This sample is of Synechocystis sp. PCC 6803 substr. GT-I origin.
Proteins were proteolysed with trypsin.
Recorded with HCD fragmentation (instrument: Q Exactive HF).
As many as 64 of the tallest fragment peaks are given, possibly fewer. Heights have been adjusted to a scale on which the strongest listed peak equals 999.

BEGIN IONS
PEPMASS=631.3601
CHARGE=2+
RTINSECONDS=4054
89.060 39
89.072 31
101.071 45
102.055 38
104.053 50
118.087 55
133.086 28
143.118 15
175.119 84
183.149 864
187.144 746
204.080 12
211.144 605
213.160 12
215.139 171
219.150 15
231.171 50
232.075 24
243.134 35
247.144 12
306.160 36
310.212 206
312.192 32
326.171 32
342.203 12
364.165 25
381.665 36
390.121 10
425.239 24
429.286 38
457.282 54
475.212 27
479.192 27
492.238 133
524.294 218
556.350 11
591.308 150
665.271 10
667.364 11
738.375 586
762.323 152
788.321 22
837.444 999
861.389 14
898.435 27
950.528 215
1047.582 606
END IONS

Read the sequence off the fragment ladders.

The neutral mass of the precursor (m/z 631.3601, 2+) is 1260.706 Da.

y series | from C-terminus | start H2O + H+ (19.018):
y1 175.119: +156.101 = R
y2 306.160: +131.041 = M
y3 492.238: +186.078 = W
y4 591.308: +99.070 = V
y5 738.375: +147.067 = F
y6 837.444: +99.069 = V
y7 950.528: +113.084 = L/I
y8 1047.582: +97.054 = P
Whole peptide (MH+) minus the last y ion: 214.13 = tentatively L/I + T, order unknown

The b-ion series, read from the N-terminus, with a start of 1.007 (one proton):
b2 215.139: +214.132 = tentatively L/I + T, order unknown
b3 312.192: +97.053 = P

From these steps alone: [214.132 Da]PLVFVWMR. Leu and Ile weigh the same, so both are written L.

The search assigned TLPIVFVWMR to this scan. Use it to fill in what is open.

214.132 Da is TL, whose residues add up to 214.132.
Calculated mass 1260.705 Da; observed 1260.706 Da.

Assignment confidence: firm, 99%
Annotated peaks: 175.119 = y1; 306.160 = y2; 492.238 = y3; 591.308 = y4; 738.375 = y5; 837.444 = y6; 950.528 = y7; 1047.582 = y8; 524.294 = y8^2+; 215.139 = b2; 312.192 = b3; 475.212 = y3-NH3; 187.144 = a2; 183.149 = LP-CO internal; 211.144 = LP internal; 213.160 = IV internal; 219.150 = VF-CO internal; 247.144 = VF internal; 310.212 = PIV internal; 457.282 = PIVF internal; 556.350 = PIVFV internal; 104.053 = imm. M
Probable co-eluting peptide: AC[+57.0215]PLDVLEMVPWDGC[+57.0215]K (3+, m/z 630.62): 232.075 = b2; 364.165 = y3; 479.192 = y4; 665.271 = y5; 762.323 = y6; 861.389 = y7; 898.435 = b8